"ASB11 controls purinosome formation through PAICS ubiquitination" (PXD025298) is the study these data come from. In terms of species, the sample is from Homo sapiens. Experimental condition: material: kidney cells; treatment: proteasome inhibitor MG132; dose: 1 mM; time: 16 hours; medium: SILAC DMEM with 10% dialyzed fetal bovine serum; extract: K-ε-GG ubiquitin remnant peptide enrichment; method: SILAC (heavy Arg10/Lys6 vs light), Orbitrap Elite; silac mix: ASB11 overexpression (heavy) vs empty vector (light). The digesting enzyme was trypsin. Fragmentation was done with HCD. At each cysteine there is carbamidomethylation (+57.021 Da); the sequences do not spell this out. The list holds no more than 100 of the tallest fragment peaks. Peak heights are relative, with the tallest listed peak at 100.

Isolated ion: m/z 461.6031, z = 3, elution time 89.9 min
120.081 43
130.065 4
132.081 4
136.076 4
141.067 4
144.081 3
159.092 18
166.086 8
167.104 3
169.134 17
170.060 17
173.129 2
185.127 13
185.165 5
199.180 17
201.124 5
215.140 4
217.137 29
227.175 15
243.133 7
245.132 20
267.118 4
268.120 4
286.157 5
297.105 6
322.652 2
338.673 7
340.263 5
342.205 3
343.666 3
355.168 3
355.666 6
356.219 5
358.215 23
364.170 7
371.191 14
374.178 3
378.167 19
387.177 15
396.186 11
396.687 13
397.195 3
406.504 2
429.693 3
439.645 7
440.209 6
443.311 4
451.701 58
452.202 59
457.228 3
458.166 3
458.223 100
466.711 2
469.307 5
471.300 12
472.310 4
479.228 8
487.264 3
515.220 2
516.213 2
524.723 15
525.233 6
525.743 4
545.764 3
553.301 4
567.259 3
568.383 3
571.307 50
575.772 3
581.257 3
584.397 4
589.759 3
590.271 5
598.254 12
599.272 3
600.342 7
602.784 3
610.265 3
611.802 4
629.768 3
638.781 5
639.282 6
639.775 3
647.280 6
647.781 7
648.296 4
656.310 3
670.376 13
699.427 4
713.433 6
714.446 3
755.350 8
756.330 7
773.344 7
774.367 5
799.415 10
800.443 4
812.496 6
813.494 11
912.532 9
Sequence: LMLLLEVISGER(+10)
Certainty: 0.99
Formula: C55[13C]6H109N11[15N]4O18S
Mass error: -0.3 ppm
Explained intensity: 36%
Bond coverage: 9 of 11
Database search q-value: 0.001
Precursor neutral mass: 1381.787 Da
Identified fragments: 185.13: y1+; 217.14: a2+; 245.13: b2+; 286.16: y5++; 340.26: internal LLL; 342.21: internal LEV; 356.22: internal LLE; 358.22: b3+; 371.19: y3+; 440.21: y4-H2O+; 443.31: a4+; 458.22: y4+; 469.31: internal LLLE; 471.30: b4+; 472.31: b4+ M+1; 553.30: y5-H2O+; 571.31: y5+; 670.38: y6+; 713.43: b6+; 714.45: b6+ M+1; 799.42: y7+; 812.50: b7+